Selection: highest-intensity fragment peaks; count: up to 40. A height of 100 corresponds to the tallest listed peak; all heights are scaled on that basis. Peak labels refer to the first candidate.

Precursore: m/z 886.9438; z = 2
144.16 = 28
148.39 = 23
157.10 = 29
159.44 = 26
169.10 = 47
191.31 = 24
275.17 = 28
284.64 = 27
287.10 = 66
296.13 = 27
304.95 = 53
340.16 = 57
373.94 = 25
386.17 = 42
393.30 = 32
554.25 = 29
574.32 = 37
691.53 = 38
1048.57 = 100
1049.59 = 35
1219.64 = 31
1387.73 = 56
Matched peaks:
  275.17 y2
  574.32 y5
  1048.57 y9
  1219.64 y11
  1387.73 y13
  157.10 b2
  386.17 b5
  554.25 b7
  169.10 internal PA
  287.10 internal GGGD
Potential peptides:
- VGGGDPAGNPTLYDAIQK (90%)
Mods: none
Molecular formula: C77H121N21O27
Error: -0.6 ppm
Matched intensity: 54%
Bonds covered: 6 of 17
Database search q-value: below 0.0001
Protein match: Probable transcriptional regulatory protein Rv2603c (Rv2603c, P9WGA5)
Species: Mycobacterium tuberculosis
Residues whose order the peaks leave open: V1-G2, G3-D5, P6-A7, G8-N9, P10-Y13, D14-I16, Q17-K18

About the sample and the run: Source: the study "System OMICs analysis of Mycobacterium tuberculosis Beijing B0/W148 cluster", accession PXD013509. The sample material stems from Mycobacterium tuberculosis. Conditions of this sample: material: cells; medium: Middlebrook 7H9 with OADC; extract: whole-cell lysate, in-gel trypsin digest. The protein sample was treated with trypsin for digestion. The measurements were made on Q Exactive.